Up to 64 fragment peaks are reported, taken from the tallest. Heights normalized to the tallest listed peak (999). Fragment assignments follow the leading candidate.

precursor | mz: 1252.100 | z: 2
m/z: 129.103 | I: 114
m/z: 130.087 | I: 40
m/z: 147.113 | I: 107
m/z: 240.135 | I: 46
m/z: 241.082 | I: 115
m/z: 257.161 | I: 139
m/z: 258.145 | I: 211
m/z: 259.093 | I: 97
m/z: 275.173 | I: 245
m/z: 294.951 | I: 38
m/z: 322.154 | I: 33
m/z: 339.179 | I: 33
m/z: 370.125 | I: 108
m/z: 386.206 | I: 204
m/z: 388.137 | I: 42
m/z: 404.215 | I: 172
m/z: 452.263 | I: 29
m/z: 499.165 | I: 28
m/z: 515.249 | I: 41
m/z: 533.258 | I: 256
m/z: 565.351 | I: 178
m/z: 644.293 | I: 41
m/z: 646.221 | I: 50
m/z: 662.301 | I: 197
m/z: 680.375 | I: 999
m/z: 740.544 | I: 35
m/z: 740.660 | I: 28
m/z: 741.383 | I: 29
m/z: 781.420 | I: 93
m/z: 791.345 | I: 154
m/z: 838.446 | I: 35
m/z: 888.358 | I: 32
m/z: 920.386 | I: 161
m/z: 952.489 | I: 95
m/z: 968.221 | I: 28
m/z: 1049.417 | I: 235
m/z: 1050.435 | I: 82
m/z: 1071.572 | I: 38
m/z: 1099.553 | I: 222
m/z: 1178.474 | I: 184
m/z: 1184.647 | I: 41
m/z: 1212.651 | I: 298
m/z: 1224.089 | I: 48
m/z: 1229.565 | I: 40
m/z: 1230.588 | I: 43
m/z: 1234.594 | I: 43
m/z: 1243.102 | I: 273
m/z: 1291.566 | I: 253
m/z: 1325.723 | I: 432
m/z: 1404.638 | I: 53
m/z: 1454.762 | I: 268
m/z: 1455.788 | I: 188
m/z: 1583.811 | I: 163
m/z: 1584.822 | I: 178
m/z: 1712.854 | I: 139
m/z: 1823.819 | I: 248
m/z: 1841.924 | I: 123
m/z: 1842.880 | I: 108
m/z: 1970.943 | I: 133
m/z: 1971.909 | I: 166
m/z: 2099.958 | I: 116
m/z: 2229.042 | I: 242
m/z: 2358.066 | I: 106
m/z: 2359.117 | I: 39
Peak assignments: 147.113 is y1 +K, 275.173 is y2 +Q, 404.215 is y3 +E, 533.258 is y4 +E, 662.301 is y5 +E, 791.345 is y6 +E, 920.386 is y7 +E, 1049.417 is y8 +E, 1178.474 is y9 +E, 1291.566 is y10 +L, 1404.638 is y11 +I, 1823.819 is y16, 1212.651 is b12, 1583.811 is b15 +LEE, 1712.854 is b16 +E, 1841.924 is b17 +E, 1970.943 is b18 +E, 2229.042 is b20 +EE, 129.103 is y1-H2O, 130.087 is y1-NH3, 257.161 is y2-H2O, 258.145 is y2-NH3, 386.206 is y3-H2O, 515.249 is y4-H2O, 644.293 is y5-H2O, 1243.102 is precursor-H2O++, 241.082 is int. EE-H2O, 259.093 is int. EE, 370.125 is int. EEE-H2O, 388.137 is int. EEE, 1584.822 is b15 isotope
Sequence: [Acetyl]-APKIIDTGGGFILEEEEEEEQK
Match confidence: fairly confident
Could also be: n/a
PTMs: acetylation on the N-terminus | Elemental formula: C109H171N25O42 | Cleavages seen: 12 of 21 | Protein match: DNA repair protein complementing XP-A cells (XPA, P23025) | Protein positions: 65-86 | Species: Homo sapiens | Residues the ladder does not order: A1-D6, T7-F11

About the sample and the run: Species sampled: Homo sapiens. The experiment used HCD for fragmentation.